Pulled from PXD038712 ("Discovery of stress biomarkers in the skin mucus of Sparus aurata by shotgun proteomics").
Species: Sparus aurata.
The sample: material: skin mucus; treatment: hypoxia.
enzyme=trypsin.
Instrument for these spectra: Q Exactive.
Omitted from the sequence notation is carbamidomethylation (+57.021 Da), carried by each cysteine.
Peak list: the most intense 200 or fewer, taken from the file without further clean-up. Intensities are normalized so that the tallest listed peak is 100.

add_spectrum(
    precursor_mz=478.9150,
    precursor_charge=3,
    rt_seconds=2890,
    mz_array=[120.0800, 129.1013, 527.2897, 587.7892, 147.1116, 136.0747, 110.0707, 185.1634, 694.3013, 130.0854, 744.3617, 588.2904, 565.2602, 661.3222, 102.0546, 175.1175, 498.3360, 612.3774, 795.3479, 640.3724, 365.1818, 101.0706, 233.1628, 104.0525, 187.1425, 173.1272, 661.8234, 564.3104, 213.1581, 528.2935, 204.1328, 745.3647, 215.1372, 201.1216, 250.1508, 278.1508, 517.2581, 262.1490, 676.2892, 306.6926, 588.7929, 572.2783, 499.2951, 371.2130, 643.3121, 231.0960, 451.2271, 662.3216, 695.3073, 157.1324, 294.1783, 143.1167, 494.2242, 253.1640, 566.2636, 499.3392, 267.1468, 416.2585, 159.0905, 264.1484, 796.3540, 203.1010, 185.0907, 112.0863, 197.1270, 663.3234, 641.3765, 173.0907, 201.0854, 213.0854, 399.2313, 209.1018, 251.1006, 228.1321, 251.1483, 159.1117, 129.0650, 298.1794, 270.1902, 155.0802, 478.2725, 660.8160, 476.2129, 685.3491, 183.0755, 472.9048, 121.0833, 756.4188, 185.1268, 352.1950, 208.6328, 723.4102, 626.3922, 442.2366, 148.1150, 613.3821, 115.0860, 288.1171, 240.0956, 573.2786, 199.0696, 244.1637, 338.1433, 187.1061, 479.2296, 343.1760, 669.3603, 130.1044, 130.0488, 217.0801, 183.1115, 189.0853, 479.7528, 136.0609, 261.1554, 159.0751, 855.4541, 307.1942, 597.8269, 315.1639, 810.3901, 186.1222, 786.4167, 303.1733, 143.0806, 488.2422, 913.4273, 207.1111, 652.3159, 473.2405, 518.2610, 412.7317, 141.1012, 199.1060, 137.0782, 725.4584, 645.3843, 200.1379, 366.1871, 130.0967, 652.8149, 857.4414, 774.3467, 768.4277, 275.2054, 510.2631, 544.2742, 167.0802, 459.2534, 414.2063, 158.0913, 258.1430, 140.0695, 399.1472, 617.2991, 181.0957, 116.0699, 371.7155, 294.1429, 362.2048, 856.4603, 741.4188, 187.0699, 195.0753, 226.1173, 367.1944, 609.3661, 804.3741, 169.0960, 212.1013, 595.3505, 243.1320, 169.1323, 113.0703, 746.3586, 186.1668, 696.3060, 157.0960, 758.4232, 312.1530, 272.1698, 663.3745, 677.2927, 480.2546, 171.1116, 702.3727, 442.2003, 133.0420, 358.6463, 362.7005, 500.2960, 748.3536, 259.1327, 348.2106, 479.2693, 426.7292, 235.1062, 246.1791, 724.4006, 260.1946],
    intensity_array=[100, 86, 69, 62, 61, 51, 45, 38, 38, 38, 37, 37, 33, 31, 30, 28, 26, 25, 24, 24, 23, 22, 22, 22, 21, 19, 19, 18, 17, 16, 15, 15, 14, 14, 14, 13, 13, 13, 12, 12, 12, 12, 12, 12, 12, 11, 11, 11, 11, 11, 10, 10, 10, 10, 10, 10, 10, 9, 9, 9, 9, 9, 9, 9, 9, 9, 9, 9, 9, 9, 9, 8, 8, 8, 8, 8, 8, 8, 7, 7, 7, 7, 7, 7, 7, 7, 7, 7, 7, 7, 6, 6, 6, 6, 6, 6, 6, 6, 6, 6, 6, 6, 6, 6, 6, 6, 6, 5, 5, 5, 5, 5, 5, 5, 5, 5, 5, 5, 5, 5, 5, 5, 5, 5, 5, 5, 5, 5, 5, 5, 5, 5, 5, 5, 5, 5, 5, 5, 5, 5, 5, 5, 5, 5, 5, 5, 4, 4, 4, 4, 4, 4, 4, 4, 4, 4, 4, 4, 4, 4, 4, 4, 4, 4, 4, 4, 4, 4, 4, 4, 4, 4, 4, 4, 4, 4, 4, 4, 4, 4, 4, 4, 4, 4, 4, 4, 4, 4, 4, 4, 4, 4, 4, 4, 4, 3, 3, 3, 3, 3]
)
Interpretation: LREQLTEAESMK
Match confidence: 99%
Modifications: none
Formula: C59H103N17O22S
Intensity explained: 37%
Cleavages seen: 11 of 11
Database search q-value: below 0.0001
Protein: Kinesin family member 13B (KIF13B, A0A671XLT9)
Order not fixed by the main ion series: none
Fragment annotation: [(101.0706, "immonium Q"), (102.0546, "immonium E"), (104.0525, "immonium M"), (112.0863, "immonium R-NH3"), (129.1013, "y1-H2O"), (130.0854, "y1-NH3"), (147.1116, "y1"), (148.1150, "y1 13C"), (253.1640, "b2-NH3"), (264.1484, "b4++"), (270.1902, "b2"), (278.1508, "y2"), (288.1171, "int AES"), (362.2048, "b6-H2O++"), (362.7005, "b6-NH3++"), (365.1818, "y3"), (366.1871, "y3 13C"), (371.2130, "b6++"), (371.7155, "b6++ 13C"), (399.2313, "b3"), (414.2063, "int REQ"), (426.7292, "b7-H2O++"), (472.9048, "p-H2O+++"), (473.2405, "p-H2O+++ 13C"), (476.2129, "y4-H2O"), (494.2242, "y4"), (499.2951, "a4"), (500.2960, "a4 13C"), (510.2631, "b4-NH3"), (527.2897, "b4"), (528.2935, "b4 13C"), (565.2602, "y5"), (566.2636, "y5 13C"), (612.3774, "a5"), (613.3821, "a5 13C"), (640.3724, "b5"), (641.3765, "b5 13C"), (652.3159, "y11-H2O++"), (652.8149, "y11-H2O++ 13C"), (661.3222, "y11++"), (661.8234, "y11++ 13C"), (662.3216, "y11++ 13C2"), (676.2892, "y6-H2O"), (677.2927, "y6-H2O 13C"), (694.3013, "y6"), (695.3073, "y6 13C"), (696.3060, "y6 13C2"), (723.4102, "b6-H2O"), (741.4188, "b6"), (795.3479, "y7"), (796.3540, "y7 13C")]
Another precursor seems to contribute: AHELLVQQEIKK, 3+, precursor 479.28. Ions: b2 209.1018, y2 275.2054, b3 338.1433, b4 451.2271, b5 564.3104, y5 645.3843, b6 663.3745